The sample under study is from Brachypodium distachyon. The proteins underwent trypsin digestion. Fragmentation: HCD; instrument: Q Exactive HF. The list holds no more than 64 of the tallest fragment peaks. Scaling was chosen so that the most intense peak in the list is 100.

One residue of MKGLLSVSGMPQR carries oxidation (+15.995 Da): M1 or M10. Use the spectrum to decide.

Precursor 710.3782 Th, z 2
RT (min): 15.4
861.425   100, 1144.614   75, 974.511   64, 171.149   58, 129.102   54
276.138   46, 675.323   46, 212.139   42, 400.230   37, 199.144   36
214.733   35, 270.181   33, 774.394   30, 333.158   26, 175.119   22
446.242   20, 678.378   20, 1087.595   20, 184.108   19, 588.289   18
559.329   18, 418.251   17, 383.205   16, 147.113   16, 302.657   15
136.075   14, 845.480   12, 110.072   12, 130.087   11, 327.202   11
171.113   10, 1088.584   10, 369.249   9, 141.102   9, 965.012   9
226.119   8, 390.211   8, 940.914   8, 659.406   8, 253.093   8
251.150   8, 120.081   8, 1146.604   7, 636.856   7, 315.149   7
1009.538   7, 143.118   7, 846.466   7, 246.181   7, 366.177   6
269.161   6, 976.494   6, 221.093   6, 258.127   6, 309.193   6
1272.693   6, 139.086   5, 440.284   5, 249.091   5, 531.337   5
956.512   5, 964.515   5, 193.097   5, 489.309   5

The ions y8 at 861.425, y9 at 974.511 and y11 at 1144.614 fit M1 and not M10. The peptide is M[Oxidation]KGLLSVSGMPQR, with the modification on M1.

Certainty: high, 99%
Ion assignments:
ion	m/z
int(GL-CO)	143.12
int(GL)	171.11
y1	175.12
b2-CH4SO	212.14
int(PQ)	226.12
b2-H2O	258.13
b3-CH4SO	269.16
b2	276.14
b3-H2O	315.15
b3	333.16
y3-NH3	383.21
y3	400.23
a4	418.25
b4	446.24
b5	559.33
y5	588.29
y12++	636.86
y6	675.32
p-CH4SO++	678.38
y7	774.39
y8	861.43
y9	974.51
y10	1087.60
y11	1144.61
y12	1272.69